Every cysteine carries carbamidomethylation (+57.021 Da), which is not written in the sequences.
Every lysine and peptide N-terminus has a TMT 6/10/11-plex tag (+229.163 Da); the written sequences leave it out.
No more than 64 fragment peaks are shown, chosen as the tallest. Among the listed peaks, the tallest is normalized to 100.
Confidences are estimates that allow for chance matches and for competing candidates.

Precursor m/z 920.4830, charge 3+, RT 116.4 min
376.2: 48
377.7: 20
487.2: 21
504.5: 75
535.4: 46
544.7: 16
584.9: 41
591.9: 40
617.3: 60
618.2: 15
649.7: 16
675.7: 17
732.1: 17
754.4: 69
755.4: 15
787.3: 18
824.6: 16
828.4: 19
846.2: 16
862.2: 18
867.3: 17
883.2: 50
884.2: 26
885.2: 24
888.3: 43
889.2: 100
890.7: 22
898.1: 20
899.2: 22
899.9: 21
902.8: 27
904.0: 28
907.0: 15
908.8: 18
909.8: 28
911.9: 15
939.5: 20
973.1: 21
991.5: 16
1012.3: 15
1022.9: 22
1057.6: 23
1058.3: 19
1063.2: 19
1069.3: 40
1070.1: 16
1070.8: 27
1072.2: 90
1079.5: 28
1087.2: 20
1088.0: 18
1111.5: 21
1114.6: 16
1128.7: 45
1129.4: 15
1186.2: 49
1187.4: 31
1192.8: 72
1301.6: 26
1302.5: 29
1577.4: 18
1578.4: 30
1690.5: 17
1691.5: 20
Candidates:
#1 TYQYSNTVYLDLWEHLQK (99%)
Modified residues: only the fixed ones | Elemental formula: C123[13C]8H193N27[15N]2O36 | Error: -3.6 ppm | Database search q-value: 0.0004 | Species: Mus musculus
Fragment assignments: 376.2 (y(1)), 377.7 (y(4)^2+), 487.2 (y(2)-NH3), 504.5 (y(2)), 535.4 (y(6)^2+), 591.9 (y(7)^2+ or y(12)^3+), 617.3 (y(3)), 618.2 (y(3) isotope), 675.7 (b(9)^2+), 732.1 (b(10)^2+), 754.4 (y(4)), 755.4 (y(4) isotope), 787.3 (y(10)^2+), 846.2 (b(12)^2+), 883.2 (y(5)), 884.2 (y(5) isotope), 1063.2 (b(15)-H2O^2+), 1069.3 (y(6) or y(15)^2+), 1072.2 (b(15)^2+), 1128.7 (b(16)^2+), 1192.8 (b(17)^2+)

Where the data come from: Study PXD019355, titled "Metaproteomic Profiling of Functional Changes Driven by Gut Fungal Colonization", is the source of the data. Sample species: Mus musculus. Digest: trypsin. Acquired on Orbitrap Fusion Lumos with CID. The fragment scans are low resolution (about ±0.5 m/z).